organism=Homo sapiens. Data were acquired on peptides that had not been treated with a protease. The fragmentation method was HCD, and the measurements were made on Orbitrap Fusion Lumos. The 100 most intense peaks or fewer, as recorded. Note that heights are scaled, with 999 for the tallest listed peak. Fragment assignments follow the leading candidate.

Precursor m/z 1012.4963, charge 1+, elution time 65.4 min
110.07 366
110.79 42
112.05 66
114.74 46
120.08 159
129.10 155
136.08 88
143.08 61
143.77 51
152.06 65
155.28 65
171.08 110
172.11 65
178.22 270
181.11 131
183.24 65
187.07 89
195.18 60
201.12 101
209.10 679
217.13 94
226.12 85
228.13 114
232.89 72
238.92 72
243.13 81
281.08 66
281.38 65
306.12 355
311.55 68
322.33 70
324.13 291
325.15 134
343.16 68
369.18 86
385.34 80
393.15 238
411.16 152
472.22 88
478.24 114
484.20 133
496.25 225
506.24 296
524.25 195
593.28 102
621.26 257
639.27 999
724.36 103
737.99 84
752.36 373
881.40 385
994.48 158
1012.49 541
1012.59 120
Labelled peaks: 110.07 is Imm-H, 181.11 is a2, 187.07 is int AD, 201.12 is int SI, 209.10 is b2, 243.13 is y2-H2O, 324.13 is b3, 393.15 is b4-H2O, 411.16 is b4, 496.25 is a5, 506.24 is b5-H2O, 524.25 is b5, 621.26 is b6-H2O, 639.27 is b6, 724.36 is a7, 752.36 is b7, 881.40 is b8, 994.48 is precursor-H2O, 1012.49 is precursor
Potential peptides:
1) HADSIDLEL [0.99]
Elemental formula: C43H69N11O17
Theoretical neutral mass: 1011.4873 Da
Precursor error: +1.7 ppm
Explained intensity: 62%
From protein: Calmodulin-binding transcription activator 1 (CAMTA1, Q9Y6Y1)
Location: 1091-1099
Neutral mass: 1011.489 Da